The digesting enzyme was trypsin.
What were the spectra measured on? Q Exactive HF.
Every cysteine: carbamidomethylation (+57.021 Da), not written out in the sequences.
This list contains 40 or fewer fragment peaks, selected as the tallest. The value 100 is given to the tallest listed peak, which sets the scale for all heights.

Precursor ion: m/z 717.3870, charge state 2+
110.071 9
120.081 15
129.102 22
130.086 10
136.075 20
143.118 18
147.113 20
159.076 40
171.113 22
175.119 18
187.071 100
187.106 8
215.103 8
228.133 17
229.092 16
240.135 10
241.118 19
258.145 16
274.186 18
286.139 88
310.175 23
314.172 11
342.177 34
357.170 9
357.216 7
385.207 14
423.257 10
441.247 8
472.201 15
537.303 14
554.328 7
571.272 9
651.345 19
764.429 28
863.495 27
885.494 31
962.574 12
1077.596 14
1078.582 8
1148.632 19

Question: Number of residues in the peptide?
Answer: 13 amino acid residues.

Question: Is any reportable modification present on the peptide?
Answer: No, none.

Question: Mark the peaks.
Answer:
147.113,y1
310.175,y2
423.257,y3
537.303,y4
651.345,y5
764.429,y6
863.495,y7
962.574,y8
1077.596,y9
1148.632,y10
187.071,b2
286.139,b3
472.201,b5
571.272,b6
129.102,y1-H2O
130.086,y1-NH3
159.076,a2
258.145,a3
143.118,AV-CO internal
171.113,AV internal
187.106,DV-CO internal
215.103,DV internal
228.133,LN internal
229.092,NN internal
314.172,DVV internal
342.177,LNN internal
385.207,VADV internal
441.247,VLNN internal
136.075,Imm-Y

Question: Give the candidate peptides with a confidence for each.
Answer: DAVADVVLNNLYK (confidence 99%)

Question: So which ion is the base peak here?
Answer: m/z 187.071, ion b2, the first 2 residues (DA), charge 1+.

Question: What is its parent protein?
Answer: DNA gyrase subunit A (gyrA, A0A1I7N2R8, Hyphomicrobium facile), residues 319 to 331; it is shared, with other genes numbering 1.

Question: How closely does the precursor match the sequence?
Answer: The error is +2.3 ppm, given a calculated m/z of 717.3854.